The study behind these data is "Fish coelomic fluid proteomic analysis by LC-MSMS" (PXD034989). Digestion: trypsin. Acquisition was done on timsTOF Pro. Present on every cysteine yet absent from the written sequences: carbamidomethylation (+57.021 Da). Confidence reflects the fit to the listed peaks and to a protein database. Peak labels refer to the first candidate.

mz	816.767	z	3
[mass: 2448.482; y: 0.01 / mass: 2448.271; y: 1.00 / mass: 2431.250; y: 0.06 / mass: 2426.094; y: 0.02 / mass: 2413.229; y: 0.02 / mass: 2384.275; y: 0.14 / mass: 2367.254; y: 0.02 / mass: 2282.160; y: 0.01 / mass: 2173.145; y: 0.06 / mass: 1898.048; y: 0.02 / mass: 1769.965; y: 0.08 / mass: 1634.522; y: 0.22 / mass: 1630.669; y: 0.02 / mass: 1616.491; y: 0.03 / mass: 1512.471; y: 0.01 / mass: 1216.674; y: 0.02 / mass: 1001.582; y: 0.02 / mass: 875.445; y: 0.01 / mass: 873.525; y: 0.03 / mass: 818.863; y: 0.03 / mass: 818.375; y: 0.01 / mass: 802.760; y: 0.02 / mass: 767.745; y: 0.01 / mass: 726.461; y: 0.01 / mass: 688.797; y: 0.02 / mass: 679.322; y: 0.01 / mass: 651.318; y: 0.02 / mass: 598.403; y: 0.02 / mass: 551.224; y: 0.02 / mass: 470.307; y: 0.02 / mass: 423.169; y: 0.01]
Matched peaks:
470.307 → y4
598.403 → y5
726.461 → y6
873.525 → y7
1001.582 → y8
1216.674 → y10
1769.965 → y15
1898.048 → y16
2173.145 → y18
767.745 → y19+++
423.169 → b3
551.224 → b4
679.322 → b5
875.445 → b7
651.318 → b11-H2O++
2448.271 → prec
Ranked matches:
- FQM(ox)QKPVQQTSQQFQKPVVR, probability 99%
Modified residues: oxidation on M3 | Monoisotopic mass: 2447.2743 Da | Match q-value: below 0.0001 | Stretches of unproven order: P6-V7, Q8-T10, S11-Q12, P17-R20